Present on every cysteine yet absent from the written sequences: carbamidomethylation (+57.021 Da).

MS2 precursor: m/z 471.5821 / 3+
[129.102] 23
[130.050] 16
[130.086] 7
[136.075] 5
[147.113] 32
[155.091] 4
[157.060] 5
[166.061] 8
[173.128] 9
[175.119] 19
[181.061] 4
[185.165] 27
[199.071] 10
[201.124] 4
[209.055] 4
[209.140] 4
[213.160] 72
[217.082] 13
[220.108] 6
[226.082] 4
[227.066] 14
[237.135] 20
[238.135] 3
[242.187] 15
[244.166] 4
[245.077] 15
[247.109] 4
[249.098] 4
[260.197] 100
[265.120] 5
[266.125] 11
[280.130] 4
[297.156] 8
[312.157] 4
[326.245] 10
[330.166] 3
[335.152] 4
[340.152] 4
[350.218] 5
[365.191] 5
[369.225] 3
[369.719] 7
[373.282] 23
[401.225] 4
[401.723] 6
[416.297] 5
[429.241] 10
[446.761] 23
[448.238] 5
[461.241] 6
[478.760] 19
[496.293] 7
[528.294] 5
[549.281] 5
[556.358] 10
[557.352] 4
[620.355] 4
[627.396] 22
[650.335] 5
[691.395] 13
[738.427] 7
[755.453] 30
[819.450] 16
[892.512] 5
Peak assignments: {"y(1) +R": 175.119, "y(3) +LK": 416.297, "y(5) +GM[Oxidation]": 620.355, "y(6) +A": 691.395, "y(7) +Q": 819.450, "y(8)^2 +H": 478.760, "y(9)^2 +V": 528.294, "b(2) +[Acetyl]-DS": 245.077, "y(5)-CH4SO": 556.358, "y(6)-CH4SO": 627.396, "y(7)-CH4SO": 755.453, "y(8)-CH4SO": 892.512, "y(8)-CH4SO^2": 446.761, "y(9)-CH4SO^2": 496.293, "b(2)-H2O": 227.066, "b(3)-H2O": 340.152, "a(1)": 130.050, "a(2)": 217.082, "a(3)": 330.166}
Proposed sequence: [Acetyl]-DSIVHQAGM[Oxidation]LKR
Posterior probability: 85%
Elemental formula: C59H101N19O19S
Calculated monoisotopic mass: 1411.7242 Da
Mass error: +0.2 ppm
Share of listed intensity explained: 32%
Cleavages seen: 8 of 11
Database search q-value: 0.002

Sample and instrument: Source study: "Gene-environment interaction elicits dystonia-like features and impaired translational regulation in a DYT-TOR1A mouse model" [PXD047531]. Organism: Mus musculus. The study tests whether a peripheral nerve crush injury triggers dystonia-like movement in mice carrying the DYT-TOR1A knock-in mutation, compared with wild-type mice. Cortex, striatum and cerebellum from injured and naive animals were profiled by proteomics as part of a multi-omic analysis. Tissue lysed in RIPA buffer, acetone precipitated, reduced and alkylated, separated by SDS-PAGE, each lane cut into 15 slices and digested in-gel with trypsin; nanoLC-MS/MS on Orbitrap Fusion, 30 min C18 gradient, HCD, data-dependent label-free acquisition. Digestion was done with trypsin. MS/MS on Orbitrap Fusion, fragmentation by HCD.